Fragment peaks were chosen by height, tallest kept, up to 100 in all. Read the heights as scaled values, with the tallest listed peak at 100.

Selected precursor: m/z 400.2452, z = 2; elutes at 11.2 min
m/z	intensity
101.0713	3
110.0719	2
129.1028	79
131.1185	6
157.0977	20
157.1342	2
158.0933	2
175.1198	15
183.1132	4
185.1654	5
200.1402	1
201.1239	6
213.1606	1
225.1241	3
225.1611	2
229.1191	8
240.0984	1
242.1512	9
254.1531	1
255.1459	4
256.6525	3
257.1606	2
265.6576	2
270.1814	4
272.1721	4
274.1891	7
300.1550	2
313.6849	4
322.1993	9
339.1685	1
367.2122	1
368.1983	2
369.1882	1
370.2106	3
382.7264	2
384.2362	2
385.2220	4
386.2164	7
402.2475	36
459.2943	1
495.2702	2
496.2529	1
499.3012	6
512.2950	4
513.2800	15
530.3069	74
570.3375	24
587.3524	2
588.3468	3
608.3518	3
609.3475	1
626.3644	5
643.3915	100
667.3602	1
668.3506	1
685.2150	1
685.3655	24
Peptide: GVLQQVR (high)
PTMs: none
Formula: C34H62N12O10
Calculated mass: 798.4712 Da
Precursor error: +5.8 ppm
Matched intensity: 75%
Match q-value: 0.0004
Protein: Phosphate propanoyltransferase (DEACI_0805, A0A8S0XCS4)
Organism: Acididesulfobacillus acetoxydans
Neutral mass: 798.476 Da
Ions assigned: 175.1198: y1+, 274.1891: y2+, 402.2475: y3+, 530.3069: y4+, 265.6576: y4++, 643.3915: y5+, 322.1993: y5++, 157.0977: b2+, 270.1814: b3+, 158.0933: y1-NH3+, 257.1606: y2-NH3+, 384.2362: y3-H2O+, 385.2220: y3-NH3+, 512.2950: y4-H2O+, 513.2800: y4-NH3+, 626.3644: y5-NH3+, 313.6849: y5-NH3++, 129.1028: a2+, 185.1654: internal VL-CO, 213.1606: internal VL, 242.1512: internal LQ, 370.2106: internal LQQ, 101.0713: imm(Q)
Probably mixed in: LDALNPR/2 at m/z 399.73, with 229.1191: b2+, 272.1721: y2+, 300.1550: b3+, 386.2164: y3+, 499.3012: y4+, 570.3375: y5+, 685.3655: y6+

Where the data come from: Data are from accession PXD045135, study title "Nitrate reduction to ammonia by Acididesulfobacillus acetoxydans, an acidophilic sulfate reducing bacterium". Source organism: Acididesulfobacillus acetoxydans. The digest was prepared with trypsin. Data were collected with HCD fragmentation on Orbitrap Exploris 480.